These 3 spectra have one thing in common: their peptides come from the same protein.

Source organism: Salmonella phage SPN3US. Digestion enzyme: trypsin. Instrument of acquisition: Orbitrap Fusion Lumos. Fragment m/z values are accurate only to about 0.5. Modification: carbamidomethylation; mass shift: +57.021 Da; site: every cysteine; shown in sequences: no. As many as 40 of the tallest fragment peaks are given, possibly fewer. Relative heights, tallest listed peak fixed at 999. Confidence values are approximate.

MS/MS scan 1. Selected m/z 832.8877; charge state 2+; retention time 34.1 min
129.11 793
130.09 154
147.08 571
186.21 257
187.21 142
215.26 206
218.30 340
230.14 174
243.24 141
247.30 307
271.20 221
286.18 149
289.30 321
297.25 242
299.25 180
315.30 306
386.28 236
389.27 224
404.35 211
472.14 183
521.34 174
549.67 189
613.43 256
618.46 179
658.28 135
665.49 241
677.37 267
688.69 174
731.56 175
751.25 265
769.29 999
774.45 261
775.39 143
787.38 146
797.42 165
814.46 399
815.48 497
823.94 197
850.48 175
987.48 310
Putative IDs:
1. GKEAYEHNANFDAAK (confidence 99%)
Peak assignments: 129.11 (y1-H2O), 147.08 (y1), 815.48 (b7), 218.30 (y2), 289.30 (y3), 987.48 (y9), 315.30 (b3), 186.21 (b2), 297.25 (b3-H2O), 665.49 (y6), 386.28 (b4), 271.20 (y3-H2O), 404.35 (y4), 823.94 (p-H2O++), 850.48 (y8), 731.56 (y13-H2O++), 521.34 (a5), 797.42 (b7-H2O)

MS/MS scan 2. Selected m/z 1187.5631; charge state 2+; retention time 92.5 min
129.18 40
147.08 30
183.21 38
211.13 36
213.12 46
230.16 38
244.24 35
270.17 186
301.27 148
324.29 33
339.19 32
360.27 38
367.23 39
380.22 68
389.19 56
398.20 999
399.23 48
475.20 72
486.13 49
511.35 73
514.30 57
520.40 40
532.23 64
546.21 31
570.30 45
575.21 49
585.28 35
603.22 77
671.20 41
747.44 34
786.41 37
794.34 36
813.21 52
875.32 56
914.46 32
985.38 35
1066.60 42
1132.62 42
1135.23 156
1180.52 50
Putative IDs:
1. GPDFDAPILMNAFAQCDIPPGK (confidence 99%)
Peak assignments: 398.20 (y4), 270.17 (b3), 301.27 (y3), 603.22 (b6), 511.35 (y5), 380.22 (y4-H2O), 532.23 (b5), 514.30 (b5-H2O), 389.19 (a4), 575.21 (a6), 1132.62 (y10), 129.18 (y1-H2O), 786.41 (y7), 985.38 (y9), 585.28 (b6-H2O), 914.46 (y8), 147.08 (y1)

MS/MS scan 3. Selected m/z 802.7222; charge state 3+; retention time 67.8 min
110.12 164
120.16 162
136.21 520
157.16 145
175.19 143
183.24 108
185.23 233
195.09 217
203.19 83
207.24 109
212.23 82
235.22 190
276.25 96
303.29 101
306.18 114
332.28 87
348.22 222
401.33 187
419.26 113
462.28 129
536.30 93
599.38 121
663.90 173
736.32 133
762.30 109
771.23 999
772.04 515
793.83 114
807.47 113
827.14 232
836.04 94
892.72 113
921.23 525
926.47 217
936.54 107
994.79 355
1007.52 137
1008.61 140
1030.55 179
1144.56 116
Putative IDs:
1. IAYAFGLEPNWHAEAHHWTR (confidence 99%)
Peak assignments: 771.23 (y12++), 921.23 (y15++), 136.21 (immonium Y), 994.79 (y16++), 185.23 (b2), 827.14 (b15-H2O++ or y13-H2O++), 348.22 (b3), 401.33 (b4-H2O), 110.12 (immonium H), 120.16 (immonium F), 157.16 (a2 or y1-H2O), 175.19 (y1), 1007.52 (y8), 462.28 (y3), 599.38 (y4), 1144.56 (y9), 807.47 (y6), 419.26 (b4), 892.72 (y14++), 936.54 (y7), 276.25 (y2), 836.04 (y13++ or b15++)

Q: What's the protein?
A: Putative endodeoxyribonuclease (SPN3US_0206, G5DEU9).

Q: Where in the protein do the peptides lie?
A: GPDFDAPILMNAFAQCDIPPGK (125-146), IAYAFGLEPNWHAEAHHWTR (162-181), GKEAYEHNANFDAAK (182-196).

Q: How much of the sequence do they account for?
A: 24% (57 of 239 residues).